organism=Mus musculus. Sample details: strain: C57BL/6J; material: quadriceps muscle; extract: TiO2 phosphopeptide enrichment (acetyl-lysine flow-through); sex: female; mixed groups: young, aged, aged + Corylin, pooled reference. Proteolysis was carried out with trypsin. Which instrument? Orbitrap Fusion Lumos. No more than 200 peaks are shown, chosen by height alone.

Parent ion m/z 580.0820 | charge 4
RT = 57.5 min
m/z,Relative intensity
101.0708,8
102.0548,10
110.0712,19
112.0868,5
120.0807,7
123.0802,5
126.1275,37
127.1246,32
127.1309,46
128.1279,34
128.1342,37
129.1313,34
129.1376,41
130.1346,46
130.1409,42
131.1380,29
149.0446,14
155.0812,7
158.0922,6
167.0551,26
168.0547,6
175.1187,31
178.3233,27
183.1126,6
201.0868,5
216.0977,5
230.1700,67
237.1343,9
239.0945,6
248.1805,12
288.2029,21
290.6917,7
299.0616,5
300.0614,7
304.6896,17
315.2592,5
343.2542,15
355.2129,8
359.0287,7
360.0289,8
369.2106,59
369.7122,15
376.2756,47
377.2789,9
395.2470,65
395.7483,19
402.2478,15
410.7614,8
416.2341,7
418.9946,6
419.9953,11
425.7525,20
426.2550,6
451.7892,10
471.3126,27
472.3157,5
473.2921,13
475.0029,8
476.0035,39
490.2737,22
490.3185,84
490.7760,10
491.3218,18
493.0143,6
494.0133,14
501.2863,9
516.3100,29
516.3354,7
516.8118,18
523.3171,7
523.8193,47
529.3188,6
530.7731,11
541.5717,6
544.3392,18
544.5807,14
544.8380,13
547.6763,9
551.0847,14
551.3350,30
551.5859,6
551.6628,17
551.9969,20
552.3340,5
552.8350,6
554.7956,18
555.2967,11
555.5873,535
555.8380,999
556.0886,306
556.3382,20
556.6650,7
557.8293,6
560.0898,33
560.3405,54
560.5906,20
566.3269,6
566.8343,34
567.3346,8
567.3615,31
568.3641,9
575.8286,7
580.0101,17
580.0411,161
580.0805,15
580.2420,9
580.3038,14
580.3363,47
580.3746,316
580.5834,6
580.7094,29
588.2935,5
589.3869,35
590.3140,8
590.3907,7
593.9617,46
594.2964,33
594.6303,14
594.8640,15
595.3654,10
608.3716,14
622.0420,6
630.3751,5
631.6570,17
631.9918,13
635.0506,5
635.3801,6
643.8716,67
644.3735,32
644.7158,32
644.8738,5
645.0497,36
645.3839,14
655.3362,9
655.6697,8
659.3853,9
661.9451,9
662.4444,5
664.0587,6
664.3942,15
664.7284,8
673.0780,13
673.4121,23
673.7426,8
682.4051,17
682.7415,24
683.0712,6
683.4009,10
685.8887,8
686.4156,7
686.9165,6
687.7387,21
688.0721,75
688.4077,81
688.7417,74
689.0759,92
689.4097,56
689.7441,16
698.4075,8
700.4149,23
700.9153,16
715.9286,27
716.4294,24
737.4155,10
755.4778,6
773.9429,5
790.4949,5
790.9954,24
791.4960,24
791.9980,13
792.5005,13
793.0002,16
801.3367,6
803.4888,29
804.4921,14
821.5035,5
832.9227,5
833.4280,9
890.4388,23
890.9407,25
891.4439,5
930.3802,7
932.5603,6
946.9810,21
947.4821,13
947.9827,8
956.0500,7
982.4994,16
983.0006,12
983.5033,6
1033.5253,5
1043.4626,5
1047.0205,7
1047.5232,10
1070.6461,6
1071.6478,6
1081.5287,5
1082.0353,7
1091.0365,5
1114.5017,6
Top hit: (tmt)-SK(tmt)DIETPGLPRPLS(ph)LR (confidence 0.99)
Modifications: a TMT 6/10/11-plex tag on the N-terminus, a TMT 6/10/11-plex tag on K2 and phosphorylation on S14
Monoisotopic mass: 2316.2972 Da
Intensity explained: 51%
Bonds covered: 8 of 15
From protein: Semaphorin-6C (Sema6c, Q9WTM3)
Protein positions: 638-653
Residues the ladder does not order: S1-D3, P7-G8, P10-S14
Peaks accounted for: 175.1187 [y1], 288.2029 [y2], 395.2470 [b3²⁺], 451.7892 [b4²⁺], 516.3100 [b5²⁺], 566.8343 [b6²⁺], 643.8716 [b8²⁺], 700.4149 [b9²⁺], 158.0922 [y1-NH3], 567.3615 [y5-H3PO4], 410.7614 [y7-H3PO4²⁺], 544.3392 [y10-H3PO4²⁺], 594.8640 [y11-H3PO4²⁺], 659.3853 [y12-H3PO4²⁺], 715.9286 [y13-H3PO4²⁺], 557.8293 [b6-H2O²⁺], 555.5873 [precursor-H3PO4⁴⁺], 575.8286 [precursor-NH3⁴⁺], 580.0805 [precursor⁴⁺], 369.2106 [internal-TPGL], 102.0548 [immonium E], 112.0868 [immonium R-NH3], 230.1700 [whole tag], 126.1275 [reporter ion], 127.1246 [reporter ion], 127.1309 [reporter ion], 128.1279 [reporter ion], 128.1342 [reporter ion], 129.1313 [reporter ion], 129.1376 [reporter ion], 130.1346 [reporter ion], 130.1409 [reporter ion], 131.1380 [reporter ion], 395.7483 [b3²⁺ iso1], 516.8118 [b5²⁺ iso1], 544.8380 [y10-H3PO4²⁺ iso1], 555.8380 [precursor-H3PO4⁴⁺ iso1], 556.0886 [precursor-H3PO4⁴⁺ iso2], 556.3382 [precursor-H3PO4⁴⁺ iso3], 567.3346 [b6²⁺ iso1], 568.3641 [y5-H3PO4 iso1], 595.3654 [y11-H3PO4²⁺ iso1], 644.3735 [b8²⁺ iso1], 644.8738 [b8²⁺ iso2], 700.9153 [b9²⁺ iso1], 716.4294 [y13-H3PO4²⁺ iso1]